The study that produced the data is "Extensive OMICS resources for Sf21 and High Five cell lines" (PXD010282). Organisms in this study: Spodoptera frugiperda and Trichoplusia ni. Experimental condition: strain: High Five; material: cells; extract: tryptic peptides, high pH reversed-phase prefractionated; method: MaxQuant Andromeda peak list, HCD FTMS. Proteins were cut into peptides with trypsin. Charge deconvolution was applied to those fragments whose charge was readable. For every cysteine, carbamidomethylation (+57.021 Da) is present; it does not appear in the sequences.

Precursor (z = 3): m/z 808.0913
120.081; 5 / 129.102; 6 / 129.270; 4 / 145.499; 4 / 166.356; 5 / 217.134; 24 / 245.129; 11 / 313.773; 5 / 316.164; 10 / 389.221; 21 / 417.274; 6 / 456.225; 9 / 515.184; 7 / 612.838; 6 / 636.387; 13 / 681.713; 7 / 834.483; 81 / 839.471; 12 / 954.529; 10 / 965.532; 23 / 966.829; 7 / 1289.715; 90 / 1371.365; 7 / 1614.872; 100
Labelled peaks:
| m/z | ion |
|---|---|
| 636.387 | y6 |
| 834.483 | y8 |
| 965.532 | y9 |
| 1289.715 | y12 |
| 839.471 | y15^2+ |
| 217.134 | internal PF-28 |
| 245.129 | internal PF |
| 389.221 | internal PYK |
| 120.081 | F immonium |
Top candidate: AEPFASAAPYKPQVMPTPPPVAR
Match confidence: 60%
Observed mass: 2421.252 Da